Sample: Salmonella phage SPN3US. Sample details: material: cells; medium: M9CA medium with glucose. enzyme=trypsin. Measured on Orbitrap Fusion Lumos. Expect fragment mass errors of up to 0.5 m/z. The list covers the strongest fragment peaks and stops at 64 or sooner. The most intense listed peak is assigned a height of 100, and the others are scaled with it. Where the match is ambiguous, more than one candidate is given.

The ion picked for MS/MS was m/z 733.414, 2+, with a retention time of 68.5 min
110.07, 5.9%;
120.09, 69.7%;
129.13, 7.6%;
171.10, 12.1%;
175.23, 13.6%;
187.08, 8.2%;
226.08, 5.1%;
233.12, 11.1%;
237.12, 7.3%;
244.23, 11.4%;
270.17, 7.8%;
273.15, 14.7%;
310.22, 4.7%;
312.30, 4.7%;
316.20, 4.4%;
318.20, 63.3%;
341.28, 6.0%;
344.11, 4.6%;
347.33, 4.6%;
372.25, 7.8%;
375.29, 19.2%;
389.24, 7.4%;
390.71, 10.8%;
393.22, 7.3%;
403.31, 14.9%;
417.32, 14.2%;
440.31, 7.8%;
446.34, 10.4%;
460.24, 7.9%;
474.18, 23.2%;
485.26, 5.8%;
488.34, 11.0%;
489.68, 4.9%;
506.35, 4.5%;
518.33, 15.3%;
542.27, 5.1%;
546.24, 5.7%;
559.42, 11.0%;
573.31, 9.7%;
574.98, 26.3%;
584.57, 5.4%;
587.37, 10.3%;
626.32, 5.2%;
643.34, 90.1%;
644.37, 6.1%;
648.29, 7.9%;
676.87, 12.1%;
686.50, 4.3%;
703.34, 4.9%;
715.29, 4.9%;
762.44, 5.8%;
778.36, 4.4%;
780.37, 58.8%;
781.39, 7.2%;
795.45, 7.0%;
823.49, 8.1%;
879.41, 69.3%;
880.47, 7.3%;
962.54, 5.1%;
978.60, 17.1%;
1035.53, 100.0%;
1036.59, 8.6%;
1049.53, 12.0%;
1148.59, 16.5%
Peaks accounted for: [(175.23, "y1 +R"), (417.32, "y3 +LE"), (546.24, "y4 +E"), (643.34, "y5 +P"), (780.37, "y6 +H"), (390.71, "y6++"), (879.41, "y7 +V"), (440.31, "y7++"), (978.60, "y8 +V"), (489.68, "y8++"), (1035.53, "y9 +G"), (518.33, "y9++"), (1148.59, "y10 +I"), (574.98, "y10++"), (648.29, "y11++ +F"), (676.87, "y12++ +G"), (171.10, "b2 +IG"), (318.20, "b3 +F"), (488.34, "b5 +IG"), (587.37, "b6 +V"), (686.50, "b7 +V"), (823.49, "b8 +H"), (1049.53, "b10 +PE"), (626.32, "y5-NH3"), (762.44, "y6-H2O"), (403.31, "a4"), (460.24, "a5"), (795.45, "a8"), (110.07, "imm(H)"), (120.09, "imm(F)"), (644.37, "y5 isotope"), (781.39, "y6 isotope"), (880.47, "y7 isotope"), (1036.59, "y9 isotope")]
Top candidate: IGFIGVVHPELER
Confidence: 99%
Mods: none
Explained intensity: 76%
Bond coverage: 11 of 12
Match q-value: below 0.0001
Measured neutral mass: 1464.813 Da
Residues the ladder does not order: L11-E12